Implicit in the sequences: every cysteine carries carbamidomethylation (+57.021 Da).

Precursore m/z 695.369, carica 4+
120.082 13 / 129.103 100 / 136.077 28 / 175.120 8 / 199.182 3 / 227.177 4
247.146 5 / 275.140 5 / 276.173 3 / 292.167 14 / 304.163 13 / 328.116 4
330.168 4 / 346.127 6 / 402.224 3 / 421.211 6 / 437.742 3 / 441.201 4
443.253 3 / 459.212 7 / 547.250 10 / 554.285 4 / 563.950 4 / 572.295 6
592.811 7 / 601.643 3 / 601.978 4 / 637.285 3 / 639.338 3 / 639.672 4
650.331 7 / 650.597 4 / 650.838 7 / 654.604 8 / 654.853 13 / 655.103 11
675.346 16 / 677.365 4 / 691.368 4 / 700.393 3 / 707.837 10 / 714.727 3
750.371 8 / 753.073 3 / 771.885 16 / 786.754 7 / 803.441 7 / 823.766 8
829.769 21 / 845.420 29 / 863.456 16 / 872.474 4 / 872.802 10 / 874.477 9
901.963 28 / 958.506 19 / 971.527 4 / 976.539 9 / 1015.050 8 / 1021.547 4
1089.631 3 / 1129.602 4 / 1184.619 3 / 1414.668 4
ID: YKETDLLILFKDDYFAKKNEER (confident, 99%)
Calculated monoisotopic mass: 2777.4276 Da; Source protein: Lupus La protein (SSB, P05455); Position in protein: 175-196; Observed mass: 2777.447 Da
Assignments: 175.120 (y1+); 304.163 (y2+); 547.250 (y4+); 675.346 (y5+); 803.441 (y6+); 402.224 (y6++); 874.477 (y7+); 437.742 (y7++); 1021.547 (y8+); 1184.619 (y9+); 592.811 (y9++); 1414.668 (y11+); 707.837 (y11++); 771.885 (y12++); 845.420 (y13++); 563.950 (y13+++); 901.963 (y14++); 601.643 (y14+++); 958.506 (y15++); 639.338 (y15+++); 1015.050 (y16++); 714.727 (y17+++); 753.073 (y18+++); 786.754 (y19+++); 829.769 (y20+++); 872.474 (y21+++); 654.604 (y21++++); 292.167 (b2+); 421.211 (b3+); 637.285 (b5+); 750.371 (b6+); 863.456 (b7+); 976.539 (b8+); 1089.631 (b9+); 275.140 (b2-NH3+); 199.182 (internal LL-CO); 227.177 (internal LL); 276.173 (internal FK); 328.116 (internal ETD-H2O); 330.168 (internal TDL); 346.127 (internal ETD); 443.253 (internal TDLL); 459.212 (internal ETDL); 120.082 (immonium F); 136.077 (immonium Y); 601.978 (y14+++ iso1); 639.672 (y15+++ iso1); 654.853 (y21++++ iso1); 655.103 (y21++++ iso2); 872.802 (y21+++ iso1)

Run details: The sample material stems from Homo sapiens. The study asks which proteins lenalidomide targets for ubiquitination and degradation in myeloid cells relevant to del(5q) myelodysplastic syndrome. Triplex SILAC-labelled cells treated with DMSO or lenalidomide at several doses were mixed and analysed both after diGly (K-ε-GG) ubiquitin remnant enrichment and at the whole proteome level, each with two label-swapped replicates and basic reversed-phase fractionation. Recorded for this sample: extract: whole proteome; method: triplex SILAC (light/medium/heavy), basic reversed-phase fractionation, Q Exactive; silac mix: light DMSO, medium lenalidomide 1 uM, heavy lenalidomide 10 uM; fraction: 21. Digestion was done with trypsin. Fragmentation method: HCD.